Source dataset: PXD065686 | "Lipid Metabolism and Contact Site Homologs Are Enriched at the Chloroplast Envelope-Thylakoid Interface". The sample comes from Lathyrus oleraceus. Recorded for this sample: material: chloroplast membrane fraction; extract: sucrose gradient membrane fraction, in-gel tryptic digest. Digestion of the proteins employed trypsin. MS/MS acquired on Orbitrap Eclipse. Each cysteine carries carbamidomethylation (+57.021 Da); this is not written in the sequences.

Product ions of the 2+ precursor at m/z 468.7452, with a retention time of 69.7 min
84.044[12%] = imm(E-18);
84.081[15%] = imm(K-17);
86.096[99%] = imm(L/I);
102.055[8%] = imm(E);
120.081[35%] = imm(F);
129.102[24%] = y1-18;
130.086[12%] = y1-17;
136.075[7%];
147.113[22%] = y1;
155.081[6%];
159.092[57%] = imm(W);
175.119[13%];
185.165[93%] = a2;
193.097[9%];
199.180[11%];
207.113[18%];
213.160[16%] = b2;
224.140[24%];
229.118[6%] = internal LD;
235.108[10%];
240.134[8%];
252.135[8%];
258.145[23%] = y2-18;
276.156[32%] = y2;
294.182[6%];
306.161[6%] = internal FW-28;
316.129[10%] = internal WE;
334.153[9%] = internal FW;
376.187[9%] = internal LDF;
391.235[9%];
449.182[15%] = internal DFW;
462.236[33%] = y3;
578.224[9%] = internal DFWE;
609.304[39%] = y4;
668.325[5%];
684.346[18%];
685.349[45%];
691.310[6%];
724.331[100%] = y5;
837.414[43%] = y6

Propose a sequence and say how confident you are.
* VLDFWEK | 99%

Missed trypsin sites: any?
No missed cleavages.

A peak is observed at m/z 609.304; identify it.
m/z 609.304 corresponds to y4, i.e. the last 4 residues (FWEK), charge 1+.

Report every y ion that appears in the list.
y1, y2, y3, y4, y5 and y6.

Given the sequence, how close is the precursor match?
Compared with the calculated m/z (468.7449), the error amounts to +0.6 ppm.